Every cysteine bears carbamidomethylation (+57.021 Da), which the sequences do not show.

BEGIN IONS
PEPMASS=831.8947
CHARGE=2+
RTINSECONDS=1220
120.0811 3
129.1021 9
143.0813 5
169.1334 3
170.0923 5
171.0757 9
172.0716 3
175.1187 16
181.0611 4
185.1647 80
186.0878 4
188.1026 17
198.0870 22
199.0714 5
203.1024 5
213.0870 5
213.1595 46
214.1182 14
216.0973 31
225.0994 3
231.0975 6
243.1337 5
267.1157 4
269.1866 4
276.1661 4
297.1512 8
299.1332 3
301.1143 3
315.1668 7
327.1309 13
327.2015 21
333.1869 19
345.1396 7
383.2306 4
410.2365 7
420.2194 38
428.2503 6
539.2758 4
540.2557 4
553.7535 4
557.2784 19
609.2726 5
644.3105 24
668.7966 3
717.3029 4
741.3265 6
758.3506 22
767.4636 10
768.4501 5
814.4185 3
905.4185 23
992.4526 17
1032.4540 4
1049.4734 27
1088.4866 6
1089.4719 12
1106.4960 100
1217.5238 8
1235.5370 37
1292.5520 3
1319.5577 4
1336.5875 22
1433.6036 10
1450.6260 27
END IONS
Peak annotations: {"y1 +R": 175.1187, "y2 +T": 276.1661, "y3 +G": 333.1869, "y4 +S": 420.2194, "y5 +H": 557.2784, "y6 +S": 644.3105, "y7 +N": 758.3506, "y9 +SF": 992.4526, "y10 +G": 1049.4734, "y11²⁺ +G": 553.7535, "y12 +E": 1235.5370, "y13 +T": 1336.5875, "y13²⁺": 668.7966, "y14 +N": 1450.6260, "b2 +IV": 213.1595, "b3 +N": 327.2015, "b4 +T": 428.2503, "y10-NH3": 1032.4540, "y12-H2O": 1217.5238, "y12-H2O²⁺": 609.2726, "y13-NH3": 1319.5577, "y14-NH3": 1433.6036, "y14-NH3²⁺": 717.3029, "b4-H2O": 410.2365, "b5-H2O": 539.2758, "a2": 185.1647, "int NT-CO": 188.1026, "int NT-H2O": 198.0870, "int TE-CO": 203.1024, "int TE-H2O": 213.0870, "int VN": 214.1182, "int NT": 216.0973, "int SH": 225.0994, "int TE": 231.0975, "int VNT": 315.1668, "int NTE-H2O": 327.1309, "int NTE": 345.1396, "Imm-F": 120.0811}
What it could be:
1. IVNTEGGSFNSHSGTR | 0.99
Mods: none | Molecular formula: C68H107N23O26 | Calculated mass: 1661.7758 Da | Share of listed intensity explained: 71% | Bonds covered: 13 of 15 | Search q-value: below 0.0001 | Taxon: Proteus mirabilis | Measured neutral mass: 1661.775 Da | Residues the ladder does not order: I1-V2, S8-F9

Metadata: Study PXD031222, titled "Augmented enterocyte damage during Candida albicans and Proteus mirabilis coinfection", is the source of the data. The study's record names Candida albicans and Proteus mirabilis HI4320. Experimental condition: strain: HI4320; medium: KBM cell culture medium; treatment: none (unconditioned medium); time: 5 h. Digested with trypsin. The data come from Q Exactive HF.